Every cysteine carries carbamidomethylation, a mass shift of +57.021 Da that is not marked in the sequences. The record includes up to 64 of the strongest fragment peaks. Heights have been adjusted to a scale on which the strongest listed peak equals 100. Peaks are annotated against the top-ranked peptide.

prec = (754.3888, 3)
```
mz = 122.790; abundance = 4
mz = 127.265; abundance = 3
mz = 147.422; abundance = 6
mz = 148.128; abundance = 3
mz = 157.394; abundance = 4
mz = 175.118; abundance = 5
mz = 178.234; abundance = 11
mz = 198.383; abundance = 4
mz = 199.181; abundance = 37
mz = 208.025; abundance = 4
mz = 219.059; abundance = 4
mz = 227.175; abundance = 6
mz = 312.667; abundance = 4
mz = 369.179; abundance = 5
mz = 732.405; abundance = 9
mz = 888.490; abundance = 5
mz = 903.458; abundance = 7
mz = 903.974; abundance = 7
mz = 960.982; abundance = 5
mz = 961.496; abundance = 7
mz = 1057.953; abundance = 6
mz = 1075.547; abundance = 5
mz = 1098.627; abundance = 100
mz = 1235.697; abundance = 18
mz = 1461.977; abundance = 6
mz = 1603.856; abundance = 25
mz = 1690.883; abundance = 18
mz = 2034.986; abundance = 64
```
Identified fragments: 175.12 y(1) +R; 732.41 y(6); 888.49 y(8) +GV; 1098.63 y(10) +PL; 1235.70 y(11) +H; 1603.86 y(15); 1690.88 y(16) +S; 903.46 y(17)(2+) +D; 960.98 y(18)(2+) +D; 2034.99 y(19) +N; 227.18 b(2) +IL; 199.18 a(2); 369.18 internal PAAE
Likeliest peptide: ILNDDSPAAEHPLGVLTTQNR
Estimated confidence: 99%
Next best: none found
Mods: none | Monoisotopic mass: 2260.1448 Da | Error: -0.1 ppm | Intensity explained: 80% | Bonds covered: 10 of 20 | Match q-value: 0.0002 | Measured neutral mass: 2260.145 Da | Residues the ladder does not order: P7-E10, P12-L13, G14-V15, L16-N20

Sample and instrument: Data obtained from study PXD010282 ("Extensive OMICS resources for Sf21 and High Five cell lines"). The study covers Spodoptera frugiperda and Trichoplusia ni. Sample details: strain: High Five; material: cells; extract: tryptic peptides, high pH reversed-phase prefractionated; method: MaxQuant Andromeda peak list, HCD FTMS. The protein sample was treated with trypsin for digestion. Fragment m/z values are singly charged equivalents where a charge could be assigned, and as recorded otherwise.